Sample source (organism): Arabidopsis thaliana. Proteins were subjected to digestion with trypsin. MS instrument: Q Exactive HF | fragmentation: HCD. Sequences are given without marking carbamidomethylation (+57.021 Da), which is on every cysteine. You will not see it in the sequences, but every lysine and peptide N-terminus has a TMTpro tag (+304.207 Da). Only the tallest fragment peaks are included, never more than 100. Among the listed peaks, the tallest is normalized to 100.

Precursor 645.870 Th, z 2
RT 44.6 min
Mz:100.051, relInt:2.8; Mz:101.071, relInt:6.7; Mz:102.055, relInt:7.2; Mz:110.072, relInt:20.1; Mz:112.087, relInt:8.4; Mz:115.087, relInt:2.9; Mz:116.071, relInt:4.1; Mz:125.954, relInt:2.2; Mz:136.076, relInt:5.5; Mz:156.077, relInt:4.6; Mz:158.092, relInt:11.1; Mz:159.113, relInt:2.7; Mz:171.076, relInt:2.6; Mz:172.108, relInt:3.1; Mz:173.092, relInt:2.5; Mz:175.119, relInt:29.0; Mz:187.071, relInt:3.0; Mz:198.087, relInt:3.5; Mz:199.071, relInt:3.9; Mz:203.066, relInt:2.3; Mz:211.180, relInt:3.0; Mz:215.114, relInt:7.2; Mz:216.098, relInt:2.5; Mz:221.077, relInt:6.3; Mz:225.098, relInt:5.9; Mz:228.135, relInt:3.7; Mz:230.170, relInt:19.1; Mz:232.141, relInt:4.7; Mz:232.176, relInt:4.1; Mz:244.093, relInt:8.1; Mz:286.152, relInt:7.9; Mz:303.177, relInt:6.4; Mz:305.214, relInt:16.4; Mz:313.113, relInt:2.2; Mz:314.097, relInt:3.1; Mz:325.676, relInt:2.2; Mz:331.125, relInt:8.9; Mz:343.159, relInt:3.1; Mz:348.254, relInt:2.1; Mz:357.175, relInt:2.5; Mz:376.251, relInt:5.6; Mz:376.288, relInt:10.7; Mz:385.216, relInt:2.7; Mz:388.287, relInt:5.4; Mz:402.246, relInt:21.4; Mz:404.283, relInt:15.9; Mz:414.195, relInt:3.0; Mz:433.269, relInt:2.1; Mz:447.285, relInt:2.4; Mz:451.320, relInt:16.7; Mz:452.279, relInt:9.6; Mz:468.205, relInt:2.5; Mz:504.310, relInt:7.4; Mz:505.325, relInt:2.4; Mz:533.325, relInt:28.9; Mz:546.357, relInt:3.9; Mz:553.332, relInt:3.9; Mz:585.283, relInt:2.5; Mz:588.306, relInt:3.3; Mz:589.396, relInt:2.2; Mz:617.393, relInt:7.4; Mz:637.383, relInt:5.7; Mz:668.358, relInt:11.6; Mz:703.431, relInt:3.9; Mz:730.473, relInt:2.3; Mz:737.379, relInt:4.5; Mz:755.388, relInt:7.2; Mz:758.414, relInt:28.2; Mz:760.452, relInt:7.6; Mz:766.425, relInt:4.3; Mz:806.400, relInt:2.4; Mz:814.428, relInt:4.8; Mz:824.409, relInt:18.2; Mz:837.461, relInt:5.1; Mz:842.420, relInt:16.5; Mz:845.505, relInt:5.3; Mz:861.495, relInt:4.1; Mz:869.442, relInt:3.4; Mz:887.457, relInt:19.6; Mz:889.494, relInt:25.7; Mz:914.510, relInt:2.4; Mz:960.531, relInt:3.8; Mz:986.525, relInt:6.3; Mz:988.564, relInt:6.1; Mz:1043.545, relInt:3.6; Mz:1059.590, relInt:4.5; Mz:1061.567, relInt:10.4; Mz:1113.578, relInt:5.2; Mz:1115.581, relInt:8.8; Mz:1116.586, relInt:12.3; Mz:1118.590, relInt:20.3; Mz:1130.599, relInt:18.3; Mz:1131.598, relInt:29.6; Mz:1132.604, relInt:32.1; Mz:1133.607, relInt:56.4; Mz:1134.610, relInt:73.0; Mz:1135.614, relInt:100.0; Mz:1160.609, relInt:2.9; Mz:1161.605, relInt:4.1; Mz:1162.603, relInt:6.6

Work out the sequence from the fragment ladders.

The 2+ precursor at m/z 645.870 corresponds to a neutral mass of 1289.725 Da.

The y series goes from the C-terminus, and its starting value is water plus a proton (19.018):
y1 175.119: +156.101 = R
y2 232.141: +57.022 = G
y3 303.177: +71.036 = A
y4 402.246: +99.069 = V
y? 588.306: +186.060 = a gap that could be W, or A + D, or E + G
y? 758.414: +170.108 = a gap that could be A + V, or G + L/I
y? 887.457: +129.043 = E
From the final y ion to the whole peptide (MH+): 403.28 = V with the terminal +304.21

b ladder, read from the N-terminal end, beginning with a proton (1.007):
b1 404.283: +403.276 = V with the terminal +304.21
b2 533.325: +129.042 = E
b4 703.431: +170.106 = a gap that could be A + V, or G + L/I
b5 760.452: +57.021 = G
b6 889.494: +129.042 = E
b7 988.564: +99.070 = V
From the last b ion to the whole peptide (MH+ - H2O): 284.16 = a gap that could be Q + R

Together the steps give VE{170.106}GEVAGR, with each open stretch written as its mass.

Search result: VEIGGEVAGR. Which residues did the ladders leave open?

170.106 Da is IG, whose residues add up to 170.106.
The whole peptide comes to 1289.726 Da, against 1289.725 measured.

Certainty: high, 99%
Identified fragments: y1 = 175.12, y2 = 232.14, y3 = 303.18, y4 = 402.25, y6 = 588.31, y8 = 758.41, y9 = 887.46, b1 = 404.28, b2 = 533.33, b4 = 703.43, b5 = 760.45, b6 = 889.49, b7 = 988.56, y1-NH3 = 158.09, y2-NH3 = 215.11, y3-NH3 = 286.15, y4-NH3 = 385.22, y9-H2O = 869.44, a1 = 376.29, a2 = 505.33, a6 = 861.50, internal-IGG = 228.14, internal-GGE = 244.09, internal-GGEV = 343.16, internal-EIGG = 357.18, E immonium = 102.06, R-NH3 immonium = 112.09, intact tag = 305.21